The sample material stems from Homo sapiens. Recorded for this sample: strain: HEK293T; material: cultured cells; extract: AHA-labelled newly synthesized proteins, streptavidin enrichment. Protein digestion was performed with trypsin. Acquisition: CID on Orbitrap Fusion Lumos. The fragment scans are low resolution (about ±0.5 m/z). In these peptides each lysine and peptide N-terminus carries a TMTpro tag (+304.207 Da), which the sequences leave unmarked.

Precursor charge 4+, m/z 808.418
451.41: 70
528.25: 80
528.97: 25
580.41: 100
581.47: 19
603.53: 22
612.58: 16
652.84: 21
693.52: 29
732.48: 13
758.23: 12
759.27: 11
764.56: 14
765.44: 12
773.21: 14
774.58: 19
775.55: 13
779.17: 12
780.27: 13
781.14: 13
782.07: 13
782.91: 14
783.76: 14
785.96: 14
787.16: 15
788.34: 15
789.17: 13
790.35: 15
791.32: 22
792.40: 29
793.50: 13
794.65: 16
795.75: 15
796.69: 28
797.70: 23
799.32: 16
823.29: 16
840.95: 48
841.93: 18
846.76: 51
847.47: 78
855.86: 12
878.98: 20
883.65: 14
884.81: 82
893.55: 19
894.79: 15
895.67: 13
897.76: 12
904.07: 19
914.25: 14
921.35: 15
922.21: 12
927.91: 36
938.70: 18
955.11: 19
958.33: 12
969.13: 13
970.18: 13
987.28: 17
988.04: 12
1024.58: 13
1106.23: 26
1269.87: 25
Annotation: 451.41 = y1 +K | 580.41 = y2 +E | 693.52 = y3 +I | 764.56 = y4 +A | 955.11 = y13^2 | 893.55 = b5 | 782.91 = b11^2 | 847.47 = b12^2 +E | 904.07 = b13^2 +I | 1106.23 = b16^2 +EQF | 1269.87 = b19^2 +QQA | 581.47 = y2+i
Candidates, best first:
  AFQNQENSVNQEIEQFQQAIEK (prob. 90%)
Modified residues: only the fixed ones; Chemical formula: C128[13C]14H222N34[15N]4O47; Intensity explained: 29%; Order not fixed by the main ion series: A1-Q5, E6-V9, N10-Q11, E14-F16